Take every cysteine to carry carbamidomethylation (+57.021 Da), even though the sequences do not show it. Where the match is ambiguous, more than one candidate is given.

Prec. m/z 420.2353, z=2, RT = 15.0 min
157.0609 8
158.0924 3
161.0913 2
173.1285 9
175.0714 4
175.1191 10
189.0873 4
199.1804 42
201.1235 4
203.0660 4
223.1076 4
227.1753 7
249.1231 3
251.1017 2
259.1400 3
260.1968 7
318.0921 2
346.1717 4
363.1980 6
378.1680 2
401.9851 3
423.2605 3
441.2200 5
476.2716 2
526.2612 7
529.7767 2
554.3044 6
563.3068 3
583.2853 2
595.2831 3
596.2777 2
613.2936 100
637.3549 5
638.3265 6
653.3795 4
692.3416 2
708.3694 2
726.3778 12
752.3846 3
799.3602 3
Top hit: IISSYTR 0.95
Error: +1.4 ppm | Matched intensity: 72% | Backbone bonds with an ion: 4 of 6 | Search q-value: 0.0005 | Neutral mass: 838.456 Da | Order taken from the database: S4-T6
Annotation: y5 (613.2936), a2 (199.1804), y6 (726.3778), y1 (175.1191), internal-IS-CO (173.1285), internal-SS-H2O (157.0609), y4 (526.2612), b2 (227.1753), internal-SS (175.0714), internal-SY-CO (223.1076), internal-IS (201.1235), y5-H2O (595.2831), y1-NH3 (158.0924), y2-NH3 (259.1400), internal-SY (251.1017), y6-H2O (708.3694)

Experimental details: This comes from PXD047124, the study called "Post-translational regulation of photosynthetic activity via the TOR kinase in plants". The biological source of the sample is Nicotiana benthamiana. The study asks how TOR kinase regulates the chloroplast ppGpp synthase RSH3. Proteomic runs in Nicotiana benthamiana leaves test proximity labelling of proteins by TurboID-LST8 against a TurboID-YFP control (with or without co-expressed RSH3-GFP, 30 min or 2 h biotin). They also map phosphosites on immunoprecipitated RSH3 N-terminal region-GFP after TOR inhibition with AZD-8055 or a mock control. Sample details: material: leaf. The protease here was trypsin. Acquisition details: instrument Q Exactive, fragmentation HCD.